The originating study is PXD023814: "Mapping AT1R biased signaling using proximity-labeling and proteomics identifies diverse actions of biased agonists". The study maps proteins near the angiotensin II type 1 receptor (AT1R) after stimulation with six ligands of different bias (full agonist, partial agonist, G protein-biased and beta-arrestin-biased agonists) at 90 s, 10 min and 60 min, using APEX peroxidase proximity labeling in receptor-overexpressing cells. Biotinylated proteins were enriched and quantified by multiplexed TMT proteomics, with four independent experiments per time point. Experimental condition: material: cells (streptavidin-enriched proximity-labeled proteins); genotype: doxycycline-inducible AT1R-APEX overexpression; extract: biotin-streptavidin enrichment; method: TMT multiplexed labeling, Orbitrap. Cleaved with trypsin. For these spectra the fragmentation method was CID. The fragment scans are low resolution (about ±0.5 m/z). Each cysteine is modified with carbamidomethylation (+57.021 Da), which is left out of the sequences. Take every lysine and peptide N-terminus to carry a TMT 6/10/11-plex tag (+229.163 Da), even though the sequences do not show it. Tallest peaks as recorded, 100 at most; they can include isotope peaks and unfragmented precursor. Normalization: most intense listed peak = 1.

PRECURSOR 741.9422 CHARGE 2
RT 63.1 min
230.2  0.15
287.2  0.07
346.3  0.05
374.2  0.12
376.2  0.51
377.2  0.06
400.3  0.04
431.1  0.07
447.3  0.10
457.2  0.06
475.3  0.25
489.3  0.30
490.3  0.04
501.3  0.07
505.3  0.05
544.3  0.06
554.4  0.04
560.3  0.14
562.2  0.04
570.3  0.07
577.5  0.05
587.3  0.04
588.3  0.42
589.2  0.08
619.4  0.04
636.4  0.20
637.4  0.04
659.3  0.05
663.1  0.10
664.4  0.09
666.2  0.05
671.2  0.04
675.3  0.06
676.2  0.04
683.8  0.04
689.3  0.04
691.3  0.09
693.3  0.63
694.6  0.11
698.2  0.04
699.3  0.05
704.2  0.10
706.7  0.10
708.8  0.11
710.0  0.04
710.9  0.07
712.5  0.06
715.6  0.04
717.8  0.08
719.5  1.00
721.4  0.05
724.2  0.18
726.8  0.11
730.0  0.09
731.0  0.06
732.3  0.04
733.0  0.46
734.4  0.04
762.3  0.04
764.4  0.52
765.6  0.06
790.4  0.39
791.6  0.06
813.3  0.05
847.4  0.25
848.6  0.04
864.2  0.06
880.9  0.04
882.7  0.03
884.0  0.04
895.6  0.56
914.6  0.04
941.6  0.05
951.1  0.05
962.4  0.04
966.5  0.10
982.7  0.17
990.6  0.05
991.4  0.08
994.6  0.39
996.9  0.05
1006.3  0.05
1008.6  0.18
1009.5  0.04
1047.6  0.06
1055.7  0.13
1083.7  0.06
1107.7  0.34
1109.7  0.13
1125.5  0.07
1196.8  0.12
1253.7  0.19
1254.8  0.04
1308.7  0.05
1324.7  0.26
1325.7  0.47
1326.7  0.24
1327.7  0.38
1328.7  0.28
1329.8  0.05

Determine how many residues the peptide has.
It has 10 residues.

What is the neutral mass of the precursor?
Neutral mass = 2 × (m/z − 1.00728) = 1481.870 Da.

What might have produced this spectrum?
  GSTLMAGFLK	confident, 99%

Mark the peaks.
719.5 b5 | 693.3 y4 | 895.6 y6 | 764.4 y5 | 376.2 y1 | 733.0 p-H2O(2+) | 588.3 b4 | 790.4 b6 | 994.6 b8 | 1107.7 b9 | 489.3 y2 | 847.4 b7 | 475.3 b3 | 636.4 y3 | 1008.6 y7 | 560.3 a4 | 1109.7 y8 | 1196.8 y9 | 374.2 b2 | 447.3 a3 | 966.5 a8 | 691.3 a5 | 589.2 b4+i | 287.2 b1 | 570.3 b4-H2O | 377.2 y1+i | 765.6 y5+i | 457.2 b3-H2O | 490.3 y2+i | 619.4 y3-NH3 | 1009.5 y7+i | 637.4 y3+i

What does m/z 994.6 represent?
Peak m/z 994.6 -> b8: the first 8 residues (GSTLMAGF), charge 1+.

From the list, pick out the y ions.
y1, y2, y3, y4, y5, y6, y7, y8 and y9.

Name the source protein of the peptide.
Sodium/myo-inositol cotransporter (SLC5A3, P53794), residues 297 to 306.